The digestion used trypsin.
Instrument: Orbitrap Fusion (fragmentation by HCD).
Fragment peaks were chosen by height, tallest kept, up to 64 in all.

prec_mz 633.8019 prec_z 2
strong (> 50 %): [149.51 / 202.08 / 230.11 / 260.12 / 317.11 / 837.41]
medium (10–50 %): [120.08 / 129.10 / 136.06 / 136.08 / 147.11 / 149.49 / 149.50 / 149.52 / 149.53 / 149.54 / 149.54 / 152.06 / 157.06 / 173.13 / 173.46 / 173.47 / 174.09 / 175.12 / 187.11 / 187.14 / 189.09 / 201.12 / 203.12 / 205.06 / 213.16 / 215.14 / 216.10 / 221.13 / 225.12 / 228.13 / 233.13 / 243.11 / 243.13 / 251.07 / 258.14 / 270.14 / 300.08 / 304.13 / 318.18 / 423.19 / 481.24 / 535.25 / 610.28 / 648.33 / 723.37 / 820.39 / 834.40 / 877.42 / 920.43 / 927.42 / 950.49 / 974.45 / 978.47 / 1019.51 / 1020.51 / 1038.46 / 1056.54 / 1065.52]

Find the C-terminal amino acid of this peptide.
K (lysine).

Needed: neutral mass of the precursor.
M = (m/z − 1.00728) × 2 = 1265.589 Da.

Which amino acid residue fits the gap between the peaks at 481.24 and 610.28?
The interval measures 129.04 and matches glutamate (E), residue mass 129.04.

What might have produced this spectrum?
NSDINLEYNGK - 99%

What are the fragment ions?
m/z 129.10: y1-H2O
m/z 136.08: Imm-Y
m/z 147.11: y1
m/z 174.09: a2
m/z 187.11: y2-NH3
m/z 202.08: b2
m/z 300.08: b3-NH3
m/z 317.11: b3
m/z 318.18: y3
m/z 481.24: y4
m/z 610.28: y5
m/z 723.37: y6
m/z 820.39: y7-NH3
m/z 837.41: y7
m/z 950.49: y8
m/z 1065.52: y9

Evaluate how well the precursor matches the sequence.
Error in ppm: +0.4 (calculated m/z 633.8017).